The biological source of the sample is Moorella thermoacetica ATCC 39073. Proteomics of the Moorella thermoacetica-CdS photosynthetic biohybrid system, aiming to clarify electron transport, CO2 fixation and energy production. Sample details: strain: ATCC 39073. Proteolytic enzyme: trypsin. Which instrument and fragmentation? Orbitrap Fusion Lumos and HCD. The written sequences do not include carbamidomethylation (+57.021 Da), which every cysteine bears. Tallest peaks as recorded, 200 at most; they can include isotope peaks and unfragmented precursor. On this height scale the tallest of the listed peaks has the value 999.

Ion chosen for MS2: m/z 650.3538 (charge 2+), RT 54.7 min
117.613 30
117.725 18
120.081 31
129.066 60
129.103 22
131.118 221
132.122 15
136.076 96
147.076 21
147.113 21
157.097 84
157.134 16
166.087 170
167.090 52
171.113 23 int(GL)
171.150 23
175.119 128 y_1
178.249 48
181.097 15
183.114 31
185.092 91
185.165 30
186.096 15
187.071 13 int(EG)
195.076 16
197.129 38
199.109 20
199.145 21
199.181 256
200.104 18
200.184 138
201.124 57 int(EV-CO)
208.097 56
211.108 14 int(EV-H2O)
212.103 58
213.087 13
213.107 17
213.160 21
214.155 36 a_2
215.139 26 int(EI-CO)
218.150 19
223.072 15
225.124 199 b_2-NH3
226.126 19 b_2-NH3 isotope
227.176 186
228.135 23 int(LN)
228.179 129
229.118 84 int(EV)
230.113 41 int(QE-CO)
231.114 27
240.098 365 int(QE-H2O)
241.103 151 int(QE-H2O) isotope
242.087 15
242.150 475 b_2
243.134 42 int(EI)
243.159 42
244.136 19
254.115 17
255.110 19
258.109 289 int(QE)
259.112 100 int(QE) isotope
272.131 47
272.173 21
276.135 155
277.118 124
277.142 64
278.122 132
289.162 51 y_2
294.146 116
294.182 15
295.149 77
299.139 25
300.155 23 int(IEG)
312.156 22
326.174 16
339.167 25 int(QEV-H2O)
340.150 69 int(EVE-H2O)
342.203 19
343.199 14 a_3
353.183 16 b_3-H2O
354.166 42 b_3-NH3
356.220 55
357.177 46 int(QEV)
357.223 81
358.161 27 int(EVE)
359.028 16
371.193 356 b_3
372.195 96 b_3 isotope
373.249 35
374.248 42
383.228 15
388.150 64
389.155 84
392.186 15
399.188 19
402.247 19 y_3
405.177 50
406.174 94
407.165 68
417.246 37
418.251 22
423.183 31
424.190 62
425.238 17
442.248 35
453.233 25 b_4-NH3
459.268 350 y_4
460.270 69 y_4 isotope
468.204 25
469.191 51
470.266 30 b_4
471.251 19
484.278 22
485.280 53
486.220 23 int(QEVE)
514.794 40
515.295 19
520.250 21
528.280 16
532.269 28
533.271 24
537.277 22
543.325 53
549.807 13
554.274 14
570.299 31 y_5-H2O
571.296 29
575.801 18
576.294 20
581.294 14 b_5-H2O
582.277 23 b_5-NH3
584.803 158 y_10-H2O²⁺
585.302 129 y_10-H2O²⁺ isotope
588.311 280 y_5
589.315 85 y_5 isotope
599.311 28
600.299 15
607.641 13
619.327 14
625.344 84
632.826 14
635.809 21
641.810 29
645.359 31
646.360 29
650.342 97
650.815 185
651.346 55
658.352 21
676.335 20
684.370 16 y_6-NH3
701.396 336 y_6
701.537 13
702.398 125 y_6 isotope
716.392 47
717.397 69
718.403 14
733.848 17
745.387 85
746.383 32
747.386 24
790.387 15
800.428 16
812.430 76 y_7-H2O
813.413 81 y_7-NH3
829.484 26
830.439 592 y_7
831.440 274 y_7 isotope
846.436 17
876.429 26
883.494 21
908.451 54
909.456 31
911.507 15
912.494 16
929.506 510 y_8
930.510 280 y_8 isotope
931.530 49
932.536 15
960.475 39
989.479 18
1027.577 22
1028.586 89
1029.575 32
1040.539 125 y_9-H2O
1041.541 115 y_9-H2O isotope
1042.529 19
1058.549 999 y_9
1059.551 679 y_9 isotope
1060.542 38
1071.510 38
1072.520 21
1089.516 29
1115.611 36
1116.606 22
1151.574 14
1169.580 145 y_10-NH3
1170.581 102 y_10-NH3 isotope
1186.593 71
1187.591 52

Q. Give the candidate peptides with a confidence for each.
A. IQEVEIEGLNR
Reliability: fairly confident, 90%
Probable co-eluting peptide: IVEFGMPPAGQR, charge 2, m/z 651.34; its peaks: 213.160 b_2, 342.203 b_3, 625.344 y_6, 960.475 y_9, 1089.516 y_10